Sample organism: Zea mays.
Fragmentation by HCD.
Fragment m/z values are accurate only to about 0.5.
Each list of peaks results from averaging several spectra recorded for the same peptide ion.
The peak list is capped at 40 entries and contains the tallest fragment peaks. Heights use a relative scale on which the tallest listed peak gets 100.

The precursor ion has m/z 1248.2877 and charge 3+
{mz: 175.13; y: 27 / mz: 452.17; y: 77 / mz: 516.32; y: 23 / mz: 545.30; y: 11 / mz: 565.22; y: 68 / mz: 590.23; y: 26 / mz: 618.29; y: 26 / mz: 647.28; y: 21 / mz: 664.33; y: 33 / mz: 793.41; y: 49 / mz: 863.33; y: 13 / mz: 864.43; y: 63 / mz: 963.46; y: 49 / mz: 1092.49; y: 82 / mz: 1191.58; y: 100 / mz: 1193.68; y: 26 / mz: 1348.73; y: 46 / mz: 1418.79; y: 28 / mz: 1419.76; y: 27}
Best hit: VYVGN[+0.9840]LPYDVDSEGLAQIFDQAGVVEVAEVIYNR
Chance of being right: 60%
Other possibilities: VYVGNLPYDVDSEGLAQ[+0.9840]IFDQAGVVEVAEVIYNR 15%; VYVGNLPYDVDSEGLAQIFDQ[+0.9840]AGVVEVAEVIYNR 15%
The fragments leave the site open.
Fragment assignments, assuming the first:
175.13: y1
452.17: y3
565.22: y4
664.33: y5
793.41: y6
864.43: y7
963.46: y8
1092.49: y9
1191.58: y10
647.28: b6
516.32: b5-H2O
1418.79: y13 or y26++